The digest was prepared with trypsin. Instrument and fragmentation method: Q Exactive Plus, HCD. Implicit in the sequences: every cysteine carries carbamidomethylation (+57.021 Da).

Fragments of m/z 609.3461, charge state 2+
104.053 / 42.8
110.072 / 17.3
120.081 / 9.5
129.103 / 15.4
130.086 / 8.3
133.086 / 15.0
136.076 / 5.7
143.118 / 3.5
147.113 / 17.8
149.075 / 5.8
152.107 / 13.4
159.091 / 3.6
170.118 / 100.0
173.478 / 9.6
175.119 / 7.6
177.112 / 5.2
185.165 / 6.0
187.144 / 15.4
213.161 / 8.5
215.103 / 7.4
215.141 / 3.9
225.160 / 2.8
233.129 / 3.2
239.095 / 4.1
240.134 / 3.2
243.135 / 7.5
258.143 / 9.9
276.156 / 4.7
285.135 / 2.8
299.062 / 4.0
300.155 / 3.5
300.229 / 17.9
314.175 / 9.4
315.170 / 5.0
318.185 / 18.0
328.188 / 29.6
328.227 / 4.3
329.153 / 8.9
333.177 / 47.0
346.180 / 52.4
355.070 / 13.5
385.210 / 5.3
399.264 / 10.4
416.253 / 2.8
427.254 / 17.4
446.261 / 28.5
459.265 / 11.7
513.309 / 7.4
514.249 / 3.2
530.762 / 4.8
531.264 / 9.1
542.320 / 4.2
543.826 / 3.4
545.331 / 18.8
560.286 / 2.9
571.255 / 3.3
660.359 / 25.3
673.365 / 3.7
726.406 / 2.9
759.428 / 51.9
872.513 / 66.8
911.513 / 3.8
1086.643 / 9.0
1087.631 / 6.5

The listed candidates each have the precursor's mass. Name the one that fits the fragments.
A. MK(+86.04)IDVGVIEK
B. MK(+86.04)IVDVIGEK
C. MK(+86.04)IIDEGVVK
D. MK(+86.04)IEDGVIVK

Choose B, MK(+86.04)IVDVIGEK.

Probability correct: 90%
Labelled peaks: y1 (147.113), y2 (276.156), y3 (333.177), y4 (446.261), y5 (545.331), y6 (660.359), y7 (759.428), y8 (872.513), y9 (1086.643), y9^2 (543.826), b2 (346.180), b3 (459.265), b5 (673.365), y1-18 (129.103), y1-17 (130.086), y2-18 (258.143), y3-18 (315.170), b2-17 (329.153), a2 (318.185), int. IV-28 (185.165), int. IV (213.161), int. VD (215.103), int. IGE (300.155), int. K(+86.04)I-28 (300.229), int. IVD (328.188), int. K(+86.04)I (328.227), int. DVIG (385.210), int. IVDV (427.254), int. K(+86.04)IVD (542.320), imm(M) (104.053)